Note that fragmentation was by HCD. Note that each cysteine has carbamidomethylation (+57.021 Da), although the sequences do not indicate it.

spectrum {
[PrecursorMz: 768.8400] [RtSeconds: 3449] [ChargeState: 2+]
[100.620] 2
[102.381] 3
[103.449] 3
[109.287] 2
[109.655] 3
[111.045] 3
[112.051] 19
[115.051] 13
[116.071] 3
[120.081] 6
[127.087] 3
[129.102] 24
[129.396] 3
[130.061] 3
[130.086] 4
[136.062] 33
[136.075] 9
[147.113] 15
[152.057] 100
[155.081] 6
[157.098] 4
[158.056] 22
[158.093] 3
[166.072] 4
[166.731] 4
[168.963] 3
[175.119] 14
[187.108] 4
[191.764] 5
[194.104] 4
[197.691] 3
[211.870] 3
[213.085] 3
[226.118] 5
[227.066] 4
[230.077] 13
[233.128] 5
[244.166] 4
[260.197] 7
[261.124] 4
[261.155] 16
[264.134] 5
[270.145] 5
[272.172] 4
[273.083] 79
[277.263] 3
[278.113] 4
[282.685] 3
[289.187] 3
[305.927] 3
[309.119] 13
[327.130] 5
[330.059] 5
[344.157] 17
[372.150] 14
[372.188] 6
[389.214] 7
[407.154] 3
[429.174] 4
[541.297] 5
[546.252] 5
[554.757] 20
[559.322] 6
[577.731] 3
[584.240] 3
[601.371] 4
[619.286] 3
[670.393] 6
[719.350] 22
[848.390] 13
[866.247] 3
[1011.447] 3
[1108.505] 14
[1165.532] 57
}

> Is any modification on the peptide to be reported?
Yes, list carbamylation on the N-terminus.

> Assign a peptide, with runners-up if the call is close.
(+43.01)-NDVGPYECGIQNK
Est. probability: 0.99
Competing matches: none found

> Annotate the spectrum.
b2 273.083; y10 1165.532; y1-H2O 129.102; y6 719.350; b1 158.056; y9^2+ 554.757; a3 344.157; y2 261.155; y1 147.113; y9 1108.505; b3 372.150; y7 848.390; imm(Y) 136.075; y3 389.214; y5 559.322; y3-NH3 372.188; GP internal 155.081; PY-CO internal 233.128; VG internal 157.098; y1-NH3 130.086; b4 429.174; PY internal 261.124; y8 1011.447; GP-CO internal 127.087; a1 130.061

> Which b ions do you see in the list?
b1, b2, b3 and b4.